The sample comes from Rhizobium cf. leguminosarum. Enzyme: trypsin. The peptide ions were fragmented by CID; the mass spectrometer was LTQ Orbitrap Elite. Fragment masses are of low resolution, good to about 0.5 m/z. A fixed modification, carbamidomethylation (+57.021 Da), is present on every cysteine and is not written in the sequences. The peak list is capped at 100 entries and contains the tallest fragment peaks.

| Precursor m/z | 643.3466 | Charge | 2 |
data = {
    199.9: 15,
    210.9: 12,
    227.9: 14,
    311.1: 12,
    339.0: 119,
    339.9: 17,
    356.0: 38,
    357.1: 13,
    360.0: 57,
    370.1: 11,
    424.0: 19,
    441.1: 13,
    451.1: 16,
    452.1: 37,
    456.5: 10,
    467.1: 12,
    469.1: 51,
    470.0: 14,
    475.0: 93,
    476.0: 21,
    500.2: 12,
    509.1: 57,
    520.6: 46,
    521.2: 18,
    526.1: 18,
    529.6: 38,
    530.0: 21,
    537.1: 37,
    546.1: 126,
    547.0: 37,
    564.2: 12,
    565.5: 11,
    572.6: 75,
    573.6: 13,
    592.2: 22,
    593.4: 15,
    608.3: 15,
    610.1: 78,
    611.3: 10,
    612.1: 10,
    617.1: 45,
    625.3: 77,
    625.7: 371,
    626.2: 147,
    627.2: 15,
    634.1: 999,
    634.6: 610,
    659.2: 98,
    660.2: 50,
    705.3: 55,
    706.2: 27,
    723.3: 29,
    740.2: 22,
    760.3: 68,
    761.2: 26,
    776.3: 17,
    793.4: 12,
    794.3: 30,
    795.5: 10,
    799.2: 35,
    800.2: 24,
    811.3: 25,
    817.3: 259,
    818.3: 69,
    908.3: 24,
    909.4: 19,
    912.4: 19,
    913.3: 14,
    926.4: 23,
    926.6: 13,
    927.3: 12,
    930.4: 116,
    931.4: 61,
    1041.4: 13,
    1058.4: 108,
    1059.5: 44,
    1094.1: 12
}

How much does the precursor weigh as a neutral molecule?
(m/z − 1.00728) × 2 = 1284.679 Da.

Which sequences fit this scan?
QVQLGTLADGQR
Confidence in the match: firm, 99%
Close rivals: none

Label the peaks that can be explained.
339.0 → b3-17
356.0 → b3
357.1 → b3 13C
360.0 → y3
452.1 → b4-17
469.1 → b4
470.0 → b4 13C
475.0 → y4
476.0 → y4 13C
509.1 → b5-17
529.6 → y10^2
546.1 → y5
547.0 → y5 13C
610.1 → b6-17
611.3 → b6-17 13C
634.1 → precursor-18^2
659.2 → y6
660.2 → y6 13C
723.3 → b7-17
740.2 → b7
760.3 → y7
761.2 → y7 13C
794.3 → b8-17
799.2 → y8-18
811.3 → b8
817.3 → y8
818.3 → y8 13C
908.3 → b9-18
926.4 → b9
930.4 → y9
931.4 → y9 13C
1058.4 → y10
1059.5 → y10 13C

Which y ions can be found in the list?
y3, y4, y5, y6, y7, y8, y9 and y10.

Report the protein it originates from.
Efflux RND transporter periplasmic adaptor subunit (ELH90_20745, A0A444IIV3, Rhizobium leguminosarum), residues 347 to 358; the same sequence is also encoded elsewhere (other genes: 6).